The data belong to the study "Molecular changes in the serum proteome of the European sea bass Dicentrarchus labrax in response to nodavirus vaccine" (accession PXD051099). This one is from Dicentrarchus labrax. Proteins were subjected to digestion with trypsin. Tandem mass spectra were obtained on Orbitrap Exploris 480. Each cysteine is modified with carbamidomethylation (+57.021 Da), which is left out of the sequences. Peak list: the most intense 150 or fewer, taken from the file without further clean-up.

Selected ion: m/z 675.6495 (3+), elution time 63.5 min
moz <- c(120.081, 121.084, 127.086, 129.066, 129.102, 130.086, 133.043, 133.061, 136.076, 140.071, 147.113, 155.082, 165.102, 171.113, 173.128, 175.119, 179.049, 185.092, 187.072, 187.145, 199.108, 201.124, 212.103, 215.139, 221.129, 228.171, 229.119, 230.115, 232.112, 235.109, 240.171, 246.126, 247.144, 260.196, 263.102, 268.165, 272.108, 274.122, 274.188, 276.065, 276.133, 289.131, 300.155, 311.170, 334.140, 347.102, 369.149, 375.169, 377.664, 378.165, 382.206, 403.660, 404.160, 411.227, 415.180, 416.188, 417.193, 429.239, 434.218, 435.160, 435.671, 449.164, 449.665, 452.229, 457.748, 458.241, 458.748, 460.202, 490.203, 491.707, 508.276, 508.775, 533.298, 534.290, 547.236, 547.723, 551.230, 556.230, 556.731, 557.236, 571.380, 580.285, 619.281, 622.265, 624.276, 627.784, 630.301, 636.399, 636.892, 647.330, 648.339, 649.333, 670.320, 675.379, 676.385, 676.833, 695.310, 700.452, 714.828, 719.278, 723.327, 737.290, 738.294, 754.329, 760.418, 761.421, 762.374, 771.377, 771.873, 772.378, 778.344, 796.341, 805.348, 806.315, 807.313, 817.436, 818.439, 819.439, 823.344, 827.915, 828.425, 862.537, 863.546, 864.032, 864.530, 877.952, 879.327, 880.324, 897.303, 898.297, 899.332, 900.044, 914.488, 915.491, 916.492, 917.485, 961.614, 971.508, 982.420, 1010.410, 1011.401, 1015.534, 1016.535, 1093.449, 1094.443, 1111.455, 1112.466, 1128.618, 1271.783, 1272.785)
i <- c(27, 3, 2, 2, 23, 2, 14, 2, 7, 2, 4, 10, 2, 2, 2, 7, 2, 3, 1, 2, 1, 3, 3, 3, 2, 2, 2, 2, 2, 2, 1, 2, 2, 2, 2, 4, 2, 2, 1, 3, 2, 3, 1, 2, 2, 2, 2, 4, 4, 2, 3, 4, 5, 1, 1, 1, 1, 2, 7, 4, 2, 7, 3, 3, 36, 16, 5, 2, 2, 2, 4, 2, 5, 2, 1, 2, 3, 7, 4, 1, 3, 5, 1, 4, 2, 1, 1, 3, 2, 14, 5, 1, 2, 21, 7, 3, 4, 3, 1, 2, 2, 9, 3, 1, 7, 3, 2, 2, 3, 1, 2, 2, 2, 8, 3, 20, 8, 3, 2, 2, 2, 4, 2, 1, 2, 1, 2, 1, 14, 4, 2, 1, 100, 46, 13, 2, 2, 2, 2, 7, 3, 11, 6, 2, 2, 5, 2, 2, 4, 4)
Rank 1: CKDFADCLTPGLNVCVR (99%)
Elemental formula: C84H137N25O27S3; Theoretical neutral mass: 2023.9278 Da; Error: -0.6 ppm; Bonds covered: 14 of 16; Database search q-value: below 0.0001; Taxon: Dicentrarchus labrax; Residues whose order the peaks leave open: C1-K2, N13-V14
Interpreted peaks:
  175.119 y1
  274.188 y2
  434.218 y3
  647.330 y5
  760.418 y6
  817.436 y7
  914.488 y8
  457.748 y8 2+
  1015.534 y9
  508.276 y9 2+
  1128.618 y10
  289.131 b2
  404.160 b3
  551.230 b4
  622.265 b5
  737.290 b6
  369.149 b6 2+
  449.164 b7 2+
  1010.410 b8
  1111.455 b9
  556.230 b9 2+
  630.301 y5-NH3
  272.108 b2-NH3
  719.278 b6-H2O
  1093.449 b9-H2O
  547.723 b9-NH3 2+
  133.043 a1
  127.086 internal-PG-CO
  155.082 internal-PG
  171.113 internal-GL
  187.072 internal-AD
  187.145 internal-LT-CO
  199.108 internal-TP
  215.139 internal-LT
  235.109 internal-DF-CO
  246.126 internal-CL-CO
  263.102 internal-DF
  268.165 internal-PGL
  274.122 internal-CL
  276.065 internal-DC
  334.140 internal-DFA
  347.102 internal-ADC
  375.169 internal-CLT
  382.206 internal-PGLN
  120.081 immonium F
  121.084 immonium F isotope
  449.665 b7 2+ isotope
  508.775 y9 2+ isotope
  556.731 b9 2+ isotope
  557.236 b9 2+ 2nd isotope
  648.339 y5 isotope
  738.294 b6 isotope
  761.421 y6 isotope
  818.439 y7 isotope
  819.439 y7 2nd isotope
  915.491 y8 isotope
  916.492 y8 2nd isotope
  1016.535 y9 isotope
  1094.443 b9-H2O isotope
  1112.466 b9 isotope